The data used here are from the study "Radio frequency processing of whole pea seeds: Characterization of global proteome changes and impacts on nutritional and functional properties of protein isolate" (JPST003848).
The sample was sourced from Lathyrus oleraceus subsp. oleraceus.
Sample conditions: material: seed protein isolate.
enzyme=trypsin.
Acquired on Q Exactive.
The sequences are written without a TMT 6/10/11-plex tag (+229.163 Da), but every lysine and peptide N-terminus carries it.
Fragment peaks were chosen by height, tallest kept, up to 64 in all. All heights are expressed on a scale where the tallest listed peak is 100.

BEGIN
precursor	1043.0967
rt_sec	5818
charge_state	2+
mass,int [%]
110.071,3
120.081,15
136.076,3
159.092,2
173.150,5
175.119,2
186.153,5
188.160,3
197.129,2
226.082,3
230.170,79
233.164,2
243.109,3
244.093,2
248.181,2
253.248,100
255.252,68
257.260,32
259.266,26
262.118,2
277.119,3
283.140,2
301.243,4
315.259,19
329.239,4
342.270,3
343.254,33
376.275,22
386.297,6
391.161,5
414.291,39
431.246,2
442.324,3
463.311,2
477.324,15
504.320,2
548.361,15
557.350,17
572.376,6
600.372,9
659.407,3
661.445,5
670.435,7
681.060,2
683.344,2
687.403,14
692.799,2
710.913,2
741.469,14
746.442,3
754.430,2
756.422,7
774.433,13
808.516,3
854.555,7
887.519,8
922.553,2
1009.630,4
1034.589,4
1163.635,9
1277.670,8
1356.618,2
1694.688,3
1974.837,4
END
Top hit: LAWSSLFENFLATK 0.99
Molecular formula: C94[13C]8H155N19[15N]2O25
Calculated mass: 2084.1712 Da
Mass error: +3.7 ppm
Matched intensity: 49%
Cleavages seen: 13 of 13
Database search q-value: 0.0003
Order not fixed by the main ion series: none
Fragment ions: 230.170: whole tag; 414.291: b2; 343.254: b1; 376.275: y1; 315.259: a1; 477.324: y2; 548.361: y3; 120.081: Imm-F; 687.403: b4; 774.433: b5; 1163.635: b8; 600.372: b3; 887.519: b6; 1277.670: b9; 756.422: b5-18; 572.376: a3; 386.297: a2; 391.161: internal FEN; 661.445: y4; 1034.589: b7; 808.516: y5; 659.407: a4; 746.442: a5; 922.553: y6; 159.092: Imm-W